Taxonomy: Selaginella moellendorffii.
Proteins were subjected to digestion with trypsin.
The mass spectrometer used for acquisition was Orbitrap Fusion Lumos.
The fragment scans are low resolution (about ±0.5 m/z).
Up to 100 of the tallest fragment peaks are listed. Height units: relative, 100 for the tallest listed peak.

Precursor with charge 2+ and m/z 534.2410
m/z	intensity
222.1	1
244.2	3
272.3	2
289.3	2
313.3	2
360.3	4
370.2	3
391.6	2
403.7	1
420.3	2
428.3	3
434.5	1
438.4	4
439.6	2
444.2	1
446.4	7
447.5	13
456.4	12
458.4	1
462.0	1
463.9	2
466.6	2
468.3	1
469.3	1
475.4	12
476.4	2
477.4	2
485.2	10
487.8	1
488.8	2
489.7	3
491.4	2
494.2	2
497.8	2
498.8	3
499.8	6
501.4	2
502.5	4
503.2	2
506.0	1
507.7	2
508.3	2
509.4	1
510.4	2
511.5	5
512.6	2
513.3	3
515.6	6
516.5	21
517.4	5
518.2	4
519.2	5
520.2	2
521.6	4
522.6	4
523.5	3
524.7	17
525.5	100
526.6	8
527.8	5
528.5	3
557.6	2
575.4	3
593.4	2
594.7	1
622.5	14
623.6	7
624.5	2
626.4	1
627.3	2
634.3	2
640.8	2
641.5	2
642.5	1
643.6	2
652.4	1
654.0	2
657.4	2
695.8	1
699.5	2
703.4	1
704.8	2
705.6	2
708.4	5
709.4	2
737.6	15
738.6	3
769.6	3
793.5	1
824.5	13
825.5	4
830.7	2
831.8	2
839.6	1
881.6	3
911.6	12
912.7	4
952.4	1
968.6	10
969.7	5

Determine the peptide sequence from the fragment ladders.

The precursor ion (m/z 534.2410, charge 2+) has a neutral mass of 1066.467 Da.

y series from the C-terminal end, starting value H2O + H+ (19.018):
y ion 360.3: +341.3 = an unresolved gap
y ion 475.4: +115.1 = D
y ion 622.5: +147.1 = F
y ion 737.6: +115.1 = D
y ion 824.5: +86.9 = S
y ion 911.6: +87.1 = S
y ion 968.6: +57.0 = G
Last y ion to MH+: 98.9 = V

b ions in order from the N-terminus, measured from a proton (1.007):
b ion 446.4: +445.4 = an unresolved gap
b ion 708.4: +262.0 = possibly D + F, or D + M(+15.99), or M + M, or V + Y (order not shown)
Mass difference, last b ion to MH+ minus H2O: 341.1 = an unresolved gap

So far the sequence reads VGSSDFD[gap 341.3], with masses in place of the unread parts.

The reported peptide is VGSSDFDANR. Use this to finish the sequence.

341.3 Da is ANR, whose residues add up to 341.181.
Its calculated mass is 1066.468 Da, and the precursor gives 1066.467.

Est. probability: 0.99
Fragment ions: parent-H2O++ at 525.5; y6 at 737.6; y5 at 622.5; y7 at 824.5; y8-H2O++ at 447.5; y4 at 475.4; y8 at 911.6; y8++ at 456.4; y9 at 968.6; y9++ at 485.2; y5 M+1 at 623.6; b5 at 446.4; b7 at 708.4; y9 M+1 at 969.7; y3 at 360.3; y8 M+1 at 912.7; y7 M+1 at 825.5; y6 M+1 at 738.6; b6-H2O at 575.4; b5-H2O at 428.3; y4 M+1 at 476.4; b7 M+1 at 709.4